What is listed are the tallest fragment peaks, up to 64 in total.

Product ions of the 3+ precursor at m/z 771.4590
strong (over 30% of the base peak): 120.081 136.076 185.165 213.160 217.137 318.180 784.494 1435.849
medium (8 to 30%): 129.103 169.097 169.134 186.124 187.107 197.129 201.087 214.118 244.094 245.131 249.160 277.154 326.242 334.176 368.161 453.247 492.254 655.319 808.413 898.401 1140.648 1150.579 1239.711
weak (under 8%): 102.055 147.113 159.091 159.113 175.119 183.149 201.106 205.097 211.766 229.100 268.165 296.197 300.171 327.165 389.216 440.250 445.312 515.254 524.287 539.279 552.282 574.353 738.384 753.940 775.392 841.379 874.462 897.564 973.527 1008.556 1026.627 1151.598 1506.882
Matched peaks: 213.16 (b2), 185.17 (a2), 1435.85 (y13), 136.08 (Y immonium), 784.49 (y7), 318.18 (internal GFL), 120.08 (F immonium), 169.13 (internal PV-CO), 249.16 (internal IY-CO), 1140.65 (y10), 197.13 (internal PV), 326.24 (b3), 129.10 (y1-H2O), 186.12 (internal VN-CO), 334.18 (internal IYG), 1239.71 (y11), 368.16 (internal YGF), 169.10 (internal AP), 277.15 (internal IY), 244.09 (internal NE), 214.12 (internal VN), 389.22 (internal GFLA), 205.10 (internal GF), 445.31 (y4), 102.06 (E immonium), 539.28 (internal PVVNE), 268.17 (internal APV), 897.56 (y8), 296.20 (internal PVV), 147.11 (y1), 574.35 (y5), 1506.88 (y14), 753.94 (y14^2), 1026.63 (y9)
Possible peptides:
#1 LVIYGFLAPVVNELPIEGVK[Methyl]K [0.55]
#2 LVIYGFLAPVVNELPIE[Methyl]GVKK [0.35]
#3 something else [0.10]
The fragments leave the site open.
Taxon: Bacillus subtilis
Neutral mass: 2311.355 Da

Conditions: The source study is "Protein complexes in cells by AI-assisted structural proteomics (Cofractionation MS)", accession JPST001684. Sample origin: Bacillus subtilis subsp. subtilis str. 168. Recorded for this sample: strain: 168. enzyme=trypsin. Which instrument? Q Exactive.